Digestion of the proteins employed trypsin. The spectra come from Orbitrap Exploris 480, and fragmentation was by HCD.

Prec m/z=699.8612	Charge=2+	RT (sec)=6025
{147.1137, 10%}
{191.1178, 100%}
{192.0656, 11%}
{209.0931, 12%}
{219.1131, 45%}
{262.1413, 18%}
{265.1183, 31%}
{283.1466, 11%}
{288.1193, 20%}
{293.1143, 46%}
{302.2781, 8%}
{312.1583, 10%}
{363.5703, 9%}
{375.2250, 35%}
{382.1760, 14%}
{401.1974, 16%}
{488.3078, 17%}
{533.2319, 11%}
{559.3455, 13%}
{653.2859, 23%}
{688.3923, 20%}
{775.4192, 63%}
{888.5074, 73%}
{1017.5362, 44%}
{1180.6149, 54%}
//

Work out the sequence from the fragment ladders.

Given a precursor m/z of 699.8612 and a charge of 2+, the neutral mass equals 1397.708 Da.

y ions read from the C-terminal end; the starting point is water plus a proton (19.018):
y1 147.1137: +128.0959 = K
y2 262.1413: +115.0276 = D
y3 375.2250: +113.0837 = L/I
y4 488.3078: +113.0828 = L/I
y5 559.3455: +71.0377 = A
y6 688.3923: +129.0468 = E
y7 775.4192: +87.0269 = S
y8 888.5074: +113.0882 = L/I
y9 1017.5362: +129.0288 = E
y10 1180.6149: +163.0787 = Y
Final y -> MH+: 218.10 = a gap that may be A + F (this step gives no order)

From a start of one proton (1.007), the b ions read from the N-terminal end:
b2 219.1131: +218.1058 = a gap that may be A + F (this step gives no order)
b3 382.1760: +163.0629 = Y

These singly charged ions give only part of the sequence: (218.1058 Da)YELSEALLDK. L = Leu or Ile.

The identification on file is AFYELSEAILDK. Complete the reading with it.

AF accounts for the 218.1058 gap (calc. 218.106).
Peptide mass: 1397.708 Da (calculated).

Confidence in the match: 99%
Peak annotations:
* 191.12 = a2
* 888.51 = y8
* 775.42 = y7
* 1180.61 = y10
* 293.11 = internal YE
* 219.11 = b2
* 1017.54 = y9
* 375.23 = y3
* 265.12 = internal YE-CO
* 288.12 = internal SEA
* 688.39 = y6
* 262.14 = y2
* 488.31 = y4
* 382.18 = b3
* 559.35 = y5
* 147.11 = y1